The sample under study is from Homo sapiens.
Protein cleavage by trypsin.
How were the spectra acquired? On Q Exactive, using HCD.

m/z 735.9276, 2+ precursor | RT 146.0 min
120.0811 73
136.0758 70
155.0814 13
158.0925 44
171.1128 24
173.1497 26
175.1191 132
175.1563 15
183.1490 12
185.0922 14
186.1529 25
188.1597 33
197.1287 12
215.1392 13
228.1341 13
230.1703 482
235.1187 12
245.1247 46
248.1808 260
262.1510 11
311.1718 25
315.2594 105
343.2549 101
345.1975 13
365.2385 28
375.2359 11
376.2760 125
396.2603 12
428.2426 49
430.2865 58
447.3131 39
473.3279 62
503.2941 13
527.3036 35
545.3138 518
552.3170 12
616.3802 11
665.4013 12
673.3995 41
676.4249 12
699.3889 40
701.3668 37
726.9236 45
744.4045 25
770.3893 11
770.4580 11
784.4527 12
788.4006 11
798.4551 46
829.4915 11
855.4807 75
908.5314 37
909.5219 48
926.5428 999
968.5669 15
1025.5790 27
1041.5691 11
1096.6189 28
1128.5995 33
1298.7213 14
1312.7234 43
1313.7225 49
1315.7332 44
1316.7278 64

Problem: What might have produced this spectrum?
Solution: (+229.16)-LSDPGVGLGALSR, probability 0.99

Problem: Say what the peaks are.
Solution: y10 at 926.5428, b3 at 545.3138, whole tag at 230.1703, y1 at 175.1191, a1 at 315.2594, b1 at 343.2549, b7 at 855.4807, b2 at 430.2865, y10-NH3 at 909.5219, y2-NH3 at 245.1247, b6 at 798.4551, precursor-H2O 2+ at 726.9236, y1-NH3 at 158.0925, y7 at 673.3995, b5 at 699.3889, y10-H2O at 908.5314, b3-H2O at 527.3036, y12 at 1128.5995, b10 at 1096.6189, b9 at 1025.5790, int. PGVG at 311.1718, int. GL at 171.1128, b8 at 968.5669, int. GLG at 228.1341, int. PG at 155.0814, y5 at 503.2941, y3 at 375.2359, y9 at 829.4915, a6 at 770.4580, y11 at 1041.5691, y6 at 616.3802, y2 at 262.1510